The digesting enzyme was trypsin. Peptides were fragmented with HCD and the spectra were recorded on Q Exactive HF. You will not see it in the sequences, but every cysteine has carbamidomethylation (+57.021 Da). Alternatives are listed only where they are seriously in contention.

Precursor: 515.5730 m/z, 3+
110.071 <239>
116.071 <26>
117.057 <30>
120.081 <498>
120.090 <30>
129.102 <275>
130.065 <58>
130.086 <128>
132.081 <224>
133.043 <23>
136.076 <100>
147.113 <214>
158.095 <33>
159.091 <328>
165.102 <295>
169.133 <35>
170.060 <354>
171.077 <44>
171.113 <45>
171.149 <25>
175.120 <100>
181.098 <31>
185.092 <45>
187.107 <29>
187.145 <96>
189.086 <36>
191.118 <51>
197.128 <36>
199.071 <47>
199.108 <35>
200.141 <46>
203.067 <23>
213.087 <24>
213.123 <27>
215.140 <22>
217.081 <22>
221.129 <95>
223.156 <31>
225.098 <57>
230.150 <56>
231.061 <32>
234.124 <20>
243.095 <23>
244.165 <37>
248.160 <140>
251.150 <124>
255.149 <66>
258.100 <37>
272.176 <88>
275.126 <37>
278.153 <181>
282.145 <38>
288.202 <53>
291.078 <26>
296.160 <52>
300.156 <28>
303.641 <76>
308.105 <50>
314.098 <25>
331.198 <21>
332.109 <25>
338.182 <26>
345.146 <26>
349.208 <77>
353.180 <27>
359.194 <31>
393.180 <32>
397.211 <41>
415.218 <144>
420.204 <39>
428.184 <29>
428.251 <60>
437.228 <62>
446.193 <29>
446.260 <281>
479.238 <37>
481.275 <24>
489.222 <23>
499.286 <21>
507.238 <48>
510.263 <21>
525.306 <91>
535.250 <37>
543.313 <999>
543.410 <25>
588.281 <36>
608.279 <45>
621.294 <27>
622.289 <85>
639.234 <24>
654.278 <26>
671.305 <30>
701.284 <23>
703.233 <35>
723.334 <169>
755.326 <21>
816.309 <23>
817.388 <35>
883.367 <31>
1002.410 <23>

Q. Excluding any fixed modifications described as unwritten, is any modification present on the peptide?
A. Yes, record oxidation on M5.

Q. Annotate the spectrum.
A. 110.07 immonium H; 116.07 y2-NH3^2; 129.10 y1-H2O; 130.09 y1-NH3; 147.11 y1; 159.09 immonium W; 230.15 y2-H2O; 248.16 y2; 272.18 a2; 282.15 internal PTT-H2O; 296.16 internal PPT; 300.16 internal PTT; 314.10 internal TDD-H2O; 331.20 y3-H2O; 332.11 internal TDD; 338.18 internal LHS; 349.21 y3; 397.21 internal PPTT; 428.25 y4-H2O; 437.23 b3; 446.26 y4; 525.31 y5-H2O; 543.31 y5

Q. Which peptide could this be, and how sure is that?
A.
1) WLHSM[+15.9949]TDDPPTTK: 99%

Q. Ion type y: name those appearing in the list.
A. y1, y2, y3, y4 and y5.